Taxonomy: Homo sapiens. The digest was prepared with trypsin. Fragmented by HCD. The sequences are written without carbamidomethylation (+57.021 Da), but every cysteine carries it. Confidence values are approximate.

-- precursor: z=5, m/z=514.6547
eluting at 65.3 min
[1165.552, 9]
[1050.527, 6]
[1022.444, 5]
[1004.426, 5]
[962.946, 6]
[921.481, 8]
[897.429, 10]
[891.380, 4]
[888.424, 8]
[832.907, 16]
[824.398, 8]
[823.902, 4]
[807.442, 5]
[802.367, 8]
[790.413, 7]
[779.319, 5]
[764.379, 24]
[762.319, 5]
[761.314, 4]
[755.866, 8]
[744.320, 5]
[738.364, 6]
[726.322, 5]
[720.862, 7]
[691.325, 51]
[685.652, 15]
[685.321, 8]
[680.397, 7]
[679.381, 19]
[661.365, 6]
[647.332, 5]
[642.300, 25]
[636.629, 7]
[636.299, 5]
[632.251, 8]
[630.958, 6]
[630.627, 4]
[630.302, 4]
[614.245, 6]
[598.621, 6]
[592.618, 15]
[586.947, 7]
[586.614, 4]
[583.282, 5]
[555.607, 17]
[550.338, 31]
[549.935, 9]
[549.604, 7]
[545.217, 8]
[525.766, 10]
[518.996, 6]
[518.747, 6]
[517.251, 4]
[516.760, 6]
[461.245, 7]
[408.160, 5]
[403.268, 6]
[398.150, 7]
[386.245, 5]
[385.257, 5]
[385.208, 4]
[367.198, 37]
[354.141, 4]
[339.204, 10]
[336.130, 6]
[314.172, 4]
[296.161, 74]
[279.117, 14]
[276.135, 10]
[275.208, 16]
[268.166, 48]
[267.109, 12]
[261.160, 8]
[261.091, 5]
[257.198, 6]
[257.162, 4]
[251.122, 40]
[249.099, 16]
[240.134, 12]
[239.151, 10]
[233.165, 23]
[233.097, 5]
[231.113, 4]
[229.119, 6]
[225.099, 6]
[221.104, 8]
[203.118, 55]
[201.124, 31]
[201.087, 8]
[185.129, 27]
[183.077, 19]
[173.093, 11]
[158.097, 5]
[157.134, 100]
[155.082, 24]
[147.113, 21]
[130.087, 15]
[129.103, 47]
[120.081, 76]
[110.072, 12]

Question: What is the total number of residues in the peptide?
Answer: Residues: 21.

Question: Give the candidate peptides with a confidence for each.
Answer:
  EAIAIFMEHSFKDENQEFQKK: 0.99

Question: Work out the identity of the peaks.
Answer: imm H (110.072) | imm F (120.081) | y_1-H2O (129.103) | y_1-NH3 (130.087) | y_1 (147.113) | internal AI-CO (157.134) | a_2 (173.093) | b_2-H2O (183.077) | internal AI (185.129) | b_2 (201.087) | internal HS (225.099) | internal ME-CO (233.097) | internal IF-CO (233.165) | internal EH-H2O (249.099) | internal FM-CO (251.122) | internal QK (257.162) | y_2-H2O (257.198) | internal ME (261.091) | internal IF (261.160) | internal EH (267.109) | y_2 (275.208) | internal FQ (276.135) | internal FM (279.117) | b_3-H2O (296.161) | b_3 (314.172) | internal EHS-H2O (336.130) | internal EHS (354.141) | b_4-H2O (367.198) | b_4 (385.208) | y_3-H2O (385.257) | y_3-NH3 (386.245) | internal MEH (398.150) | y_3 (403.268) | internal FME (408.160) | y_7²⁺ (461.245) | y_8-H2O²⁺ (516.760) | y_8-NH3²⁺ (517.251) | y_8²⁺ (525.766) | internal FMEH (545.217) | y_4 (550.338) | y_13³⁺ (555.607) | y_9²⁺ (583.282) | y_14³⁺ (598.621) | b_16³⁺ (630.958) | y_15³⁺ (642.300) | y_10²⁺ (647.332) | y_5-H2O (661.365) | y_5 (679.381) | y_16³⁺ (691.325) | y_11²⁺ (720.862) | y_12-NH3²⁺ (755.866) | y_12²⁺ (764.379) | y_6-NH3 (790.413) | y_6 (807.442) | y_13-H2O²⁺ (823.902) | y_13-NH3²⁺ (824.398) | y_13²⁺ (832.907) | y_14-H2O²⁺ (888.424) | y_14²⁺ (897.429) | y_7 (921.481) | y_15²⁺ (962.946) | y_8 (1050.527) | y_9 (1165.552)

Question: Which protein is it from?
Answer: Guanylate-binding protein 6 (GBP6, Q6ZN66), residues 362 to 382.

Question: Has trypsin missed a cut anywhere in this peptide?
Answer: Yes, 2; the enzyme did not cut after K12 and K20.

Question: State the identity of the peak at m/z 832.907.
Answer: Ion: y_13²⁺. m/z: 832.907. Corresponds to the last 13 residues (HSFKDENQEFQKK), charge 2+.